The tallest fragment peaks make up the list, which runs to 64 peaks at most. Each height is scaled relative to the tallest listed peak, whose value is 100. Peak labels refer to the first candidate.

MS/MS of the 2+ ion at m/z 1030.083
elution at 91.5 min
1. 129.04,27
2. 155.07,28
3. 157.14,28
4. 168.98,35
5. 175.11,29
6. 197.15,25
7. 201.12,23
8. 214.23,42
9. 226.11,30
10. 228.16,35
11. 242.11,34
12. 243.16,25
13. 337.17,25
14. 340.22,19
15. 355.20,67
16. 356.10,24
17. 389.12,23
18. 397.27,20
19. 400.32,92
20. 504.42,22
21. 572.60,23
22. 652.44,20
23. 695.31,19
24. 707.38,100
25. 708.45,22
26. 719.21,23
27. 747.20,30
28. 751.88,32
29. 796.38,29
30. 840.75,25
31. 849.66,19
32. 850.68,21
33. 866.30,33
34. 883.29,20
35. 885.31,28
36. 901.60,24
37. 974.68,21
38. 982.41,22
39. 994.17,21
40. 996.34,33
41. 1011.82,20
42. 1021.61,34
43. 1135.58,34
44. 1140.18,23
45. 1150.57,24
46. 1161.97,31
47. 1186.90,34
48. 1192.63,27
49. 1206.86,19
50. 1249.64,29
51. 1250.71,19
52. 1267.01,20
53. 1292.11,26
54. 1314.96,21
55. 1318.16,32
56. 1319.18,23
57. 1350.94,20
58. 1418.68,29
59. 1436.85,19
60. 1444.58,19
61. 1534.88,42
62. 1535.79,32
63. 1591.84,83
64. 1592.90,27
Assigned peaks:
ion	m/z
y4	400.32
y7	707.38
y10	974.68
y12	1192.63
y13	1249.64
y16	1534.88
y17	1591.84
y17^2	796.38
b2	242.11
b3	355.20
y2-H2O	228.16
b3-H2O	337.17
a2	214.23
b3 iso1	356.10
y7 iso1	708.45
y13 iso1	1250.71
y16 iso1	1535.79
y17 iso1	1592.90
Possible sequences:
- QILLGPSTGMSGPLPPLPGKV (high)
Calculated mass: 2058.1547 Da; Intensity explained: 39%; Bond coverage: 9 of 20; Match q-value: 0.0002; Measured neutral mass: 2058.151 Da; Order not shown by the fragments: Q1-I2, P6-T8, M10-S11, G12-L14, P15-L17, P18-V21

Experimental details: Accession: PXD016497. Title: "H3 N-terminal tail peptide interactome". The sample comes from Xenopus laevis. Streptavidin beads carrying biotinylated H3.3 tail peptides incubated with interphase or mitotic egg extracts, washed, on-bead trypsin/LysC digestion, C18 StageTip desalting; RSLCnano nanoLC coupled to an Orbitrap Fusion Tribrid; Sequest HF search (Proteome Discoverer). Recorded for this sample: material: egg extract; extract: biotinylated H3.3 N-terminal tail peptide pull-down, streptavidin beads. The digesting enzyme was trypsin. MS2 fragmentation method: HCD. MS2 resolution: low (0.5 m/z tolerance).